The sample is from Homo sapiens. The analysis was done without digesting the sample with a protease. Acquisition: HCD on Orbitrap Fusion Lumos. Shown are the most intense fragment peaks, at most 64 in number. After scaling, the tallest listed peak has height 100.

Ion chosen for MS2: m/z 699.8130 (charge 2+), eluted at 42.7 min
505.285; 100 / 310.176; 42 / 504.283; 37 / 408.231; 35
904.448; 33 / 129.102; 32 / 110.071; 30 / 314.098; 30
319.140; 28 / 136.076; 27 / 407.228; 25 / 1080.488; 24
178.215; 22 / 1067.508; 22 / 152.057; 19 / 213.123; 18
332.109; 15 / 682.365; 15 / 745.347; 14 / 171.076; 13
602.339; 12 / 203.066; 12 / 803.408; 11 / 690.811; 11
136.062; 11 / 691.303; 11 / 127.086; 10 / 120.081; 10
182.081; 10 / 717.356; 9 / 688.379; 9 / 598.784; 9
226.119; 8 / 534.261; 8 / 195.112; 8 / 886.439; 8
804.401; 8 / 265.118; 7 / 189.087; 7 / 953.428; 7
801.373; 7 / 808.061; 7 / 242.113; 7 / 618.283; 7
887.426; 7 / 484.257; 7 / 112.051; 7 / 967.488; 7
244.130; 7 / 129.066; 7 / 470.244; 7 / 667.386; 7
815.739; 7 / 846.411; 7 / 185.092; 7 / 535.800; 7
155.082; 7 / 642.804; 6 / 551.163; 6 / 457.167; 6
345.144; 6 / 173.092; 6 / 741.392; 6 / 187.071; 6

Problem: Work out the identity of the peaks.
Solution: 182.081: y1 +Y | 319.140: y2 +H | 688.379: y5 +KLQ | 803.408: y6 +D | 904.448: y7 +T | 1067.508: y8 +Y | 534.261: y8++ | 598.784: y9++ +E | 203.066: b2 +DS | 332.109: b3 +E | 1080.488: b9 | 886.439: y7-H2O | 887.426: y7-NH3 | 314.098: b3-H2O | 690.811: precursor-H2O++ | 691.303: precursor-NH3++ | 110.071: immonium H | 136.076: immonium Y

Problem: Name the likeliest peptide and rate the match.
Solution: {"DSEYTDKLQHY": "99%"}

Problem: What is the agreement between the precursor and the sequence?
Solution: Compared with the calculated m/z (699.8122), the error amounts to +1.1 ppm.

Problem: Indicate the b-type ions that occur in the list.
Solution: b2, b3 and b9.